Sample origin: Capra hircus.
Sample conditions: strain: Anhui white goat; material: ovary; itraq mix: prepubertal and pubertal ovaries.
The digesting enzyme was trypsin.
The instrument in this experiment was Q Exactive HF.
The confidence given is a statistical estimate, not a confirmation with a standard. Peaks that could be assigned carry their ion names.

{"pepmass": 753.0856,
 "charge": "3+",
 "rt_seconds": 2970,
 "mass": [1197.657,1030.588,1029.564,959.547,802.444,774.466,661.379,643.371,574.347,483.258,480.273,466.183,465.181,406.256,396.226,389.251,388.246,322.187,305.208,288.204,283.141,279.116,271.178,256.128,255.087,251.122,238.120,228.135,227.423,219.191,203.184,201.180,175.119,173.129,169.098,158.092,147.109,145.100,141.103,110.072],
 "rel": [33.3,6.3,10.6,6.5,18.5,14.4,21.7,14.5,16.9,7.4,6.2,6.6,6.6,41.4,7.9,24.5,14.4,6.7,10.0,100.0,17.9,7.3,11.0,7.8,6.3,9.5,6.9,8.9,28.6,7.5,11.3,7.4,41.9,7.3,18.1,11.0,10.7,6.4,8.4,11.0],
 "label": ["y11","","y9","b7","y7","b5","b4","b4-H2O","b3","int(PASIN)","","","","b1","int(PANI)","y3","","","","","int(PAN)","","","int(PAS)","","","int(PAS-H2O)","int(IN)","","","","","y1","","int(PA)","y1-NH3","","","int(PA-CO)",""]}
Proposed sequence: (itraq8)-TPASINATPANINLADLTR [almost certain]
Modifications: an iTRAQ 8-plex tag on the N-terminus; Calculated monoisotopic mass: 2256.2381 Da; Bond coverage: 10 of 18